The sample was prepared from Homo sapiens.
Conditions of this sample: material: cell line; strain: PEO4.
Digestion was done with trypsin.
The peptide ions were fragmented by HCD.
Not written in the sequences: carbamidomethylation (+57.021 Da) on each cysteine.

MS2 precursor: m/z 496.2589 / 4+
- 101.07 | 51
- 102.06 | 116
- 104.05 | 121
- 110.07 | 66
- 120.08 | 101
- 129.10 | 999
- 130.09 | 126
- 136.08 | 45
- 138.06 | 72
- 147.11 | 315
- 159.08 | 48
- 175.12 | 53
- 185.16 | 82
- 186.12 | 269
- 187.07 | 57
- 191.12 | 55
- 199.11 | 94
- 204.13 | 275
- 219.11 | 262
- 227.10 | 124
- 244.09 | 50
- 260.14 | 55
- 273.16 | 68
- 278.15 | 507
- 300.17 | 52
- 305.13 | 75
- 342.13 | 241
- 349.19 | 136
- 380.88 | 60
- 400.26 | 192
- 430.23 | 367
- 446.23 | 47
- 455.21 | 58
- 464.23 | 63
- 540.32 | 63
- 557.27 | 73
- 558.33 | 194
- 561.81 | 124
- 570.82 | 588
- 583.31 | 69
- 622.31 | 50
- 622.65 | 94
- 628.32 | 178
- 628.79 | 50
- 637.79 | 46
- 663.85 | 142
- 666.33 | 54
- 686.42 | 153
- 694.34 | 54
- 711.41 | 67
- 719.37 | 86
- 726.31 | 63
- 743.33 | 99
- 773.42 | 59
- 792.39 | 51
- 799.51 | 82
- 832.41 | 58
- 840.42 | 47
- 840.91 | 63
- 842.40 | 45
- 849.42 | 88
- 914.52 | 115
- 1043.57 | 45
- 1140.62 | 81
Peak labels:
- y1, 147.11
- y2, 204.13
- y4, 430.23
- y5, 558.33
- y6, 686.42
- y7, 799.51
- y7 2+, 400.26
- y8, 914.52
- y9, 1043.57
- y10, 1140.62
- y10 2+, 570.82
- y10 3+, 380.88
- y12 2+, 663.85
- y14 2+, 792.39
- y15 2+, 849.42
- y17 3+, 628.32
- b8, 842.40
- y1-NH3, 130.09
- y2-H2O, 186.12
- y5-H2O, 540.32
- y10-H2O 2+, 561.81
- y13-NH3 2+, 719.37
- y15-H2O 2+, 840.42
- y15-NH3 2+, 840.91
- b4-H2O 2+, 191.12
- a2, 129.10
- internal GE-CO, 159.08
- internal GE, 187.07
- internal EP-CO, 199.11
- internal EP, 227.10
- internal NE, 244.09
- internal GKN, 300.17
- internal PED, 342.13
- internal PEDL, 455.21
- internal PEDLK, 583.31
- internal PEDLKK, 711.41
- immonium Q, 101.07
- immonium E, 102.06
Best hit: VGKNEQGEPEDLKKPEGK, probability 99%
Mods: none
Molecular formula: C84H140N24O31
Calculated mass: 1981.0116 Da
Measured neutral mass: 1981.006 Da
Residues the ladder does not order: G2-K3, E5-Q6, G7-E8, P15-E16